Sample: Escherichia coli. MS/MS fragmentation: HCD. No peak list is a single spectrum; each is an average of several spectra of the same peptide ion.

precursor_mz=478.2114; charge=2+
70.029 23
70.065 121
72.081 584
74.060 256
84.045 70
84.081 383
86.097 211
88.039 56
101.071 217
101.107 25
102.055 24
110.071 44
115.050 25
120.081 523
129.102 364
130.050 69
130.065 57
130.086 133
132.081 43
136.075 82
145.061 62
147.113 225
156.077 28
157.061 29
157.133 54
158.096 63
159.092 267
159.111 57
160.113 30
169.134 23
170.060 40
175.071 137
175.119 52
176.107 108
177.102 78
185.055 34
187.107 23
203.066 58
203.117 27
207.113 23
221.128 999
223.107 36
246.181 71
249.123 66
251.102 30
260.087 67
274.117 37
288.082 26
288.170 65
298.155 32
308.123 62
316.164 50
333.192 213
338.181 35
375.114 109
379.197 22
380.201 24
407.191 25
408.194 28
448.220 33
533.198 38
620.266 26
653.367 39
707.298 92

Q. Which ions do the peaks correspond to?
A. 147.113 = y1 | 333.192 = y2 | 448.220 = y3 | 620.266 = y5 | 707.298 = y6 | 249.123 = b2 | 129.102 = y1-H2O | 130.086 = y1-NH3 | 316.164 = y2-NH3 | 74.060 = a1 | 221.128 = a2 | 145.061 = int(SG) | 260.087 = int(SGD) | 288.082 = int(GDD) | 375.114 = int(SGDD) | 84.081 = Imm-K-NH3 | 88.039 = Imm-D | 101.107 = Imm-K | 120.081 = Imm-F | 159.092 = Imm-W

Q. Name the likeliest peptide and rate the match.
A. TFSGDDWK - firm, 99%

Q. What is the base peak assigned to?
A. The peak at m/z 221.128 is a2: the first 2 residues (TF), charge 1+, minus CO.

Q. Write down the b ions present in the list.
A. b2.